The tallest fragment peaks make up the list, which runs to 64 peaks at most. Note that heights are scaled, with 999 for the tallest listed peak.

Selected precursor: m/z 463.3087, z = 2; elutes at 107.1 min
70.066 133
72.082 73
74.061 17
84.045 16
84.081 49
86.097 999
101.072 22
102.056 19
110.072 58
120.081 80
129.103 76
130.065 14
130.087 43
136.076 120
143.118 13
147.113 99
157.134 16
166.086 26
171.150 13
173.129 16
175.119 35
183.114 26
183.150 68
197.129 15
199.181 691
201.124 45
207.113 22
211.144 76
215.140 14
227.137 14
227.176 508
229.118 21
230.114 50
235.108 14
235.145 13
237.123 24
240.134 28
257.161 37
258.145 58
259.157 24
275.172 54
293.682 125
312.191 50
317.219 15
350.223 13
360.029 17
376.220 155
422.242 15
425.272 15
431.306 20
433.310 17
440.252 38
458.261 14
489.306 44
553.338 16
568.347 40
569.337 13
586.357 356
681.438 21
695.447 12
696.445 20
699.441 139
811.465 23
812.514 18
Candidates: {"LLLPLTQK": "99%"}
Error: +2.2 ppm; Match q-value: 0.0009; Protein: Domain of unknown function WSN domain-containing protein (CELE_Y57G7A.6, O76623); Species: Caenorhabditis elegans; Precursor neutral mass: 924.603 Da
Fragment assignments: 147.113: y1, 275.172: y2, 376.220: y3, 489.306: y4, 586.357: y5, 293.682: y5(2+), 699.441: y6, 350.223: y6(2+), 227.176: b2, 129.103: y1-H2O, 130.087: y1-NH3, 257.161: y2-H2O, 258.145: y2-NH3, 568.347: y5-H2O, 199.181: a2, 183.150: internal-LP-CO, 197.129: internal-LT-H2O, 211.144: internal-LP, 215.140: internal-LT, 230.114: internal-TQ, 312.191: internal-PLT, 440.252: internal-PLTQ, 70.066: P immonium, 74.061: T immonium, 84.045: Q-NH3 immonium, 84.081: K-NH3 immonium, 86.097: L/I immonium, 101.072: Q immonium

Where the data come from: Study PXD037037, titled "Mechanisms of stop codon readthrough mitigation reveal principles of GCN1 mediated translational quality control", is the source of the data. The study covers Caenorhabditis elegans and Homo sapiens. Enzymatic digestion was performed using trypsin. The instrument in this experiment was Q Exactive HF; ions were fragmented by HCD.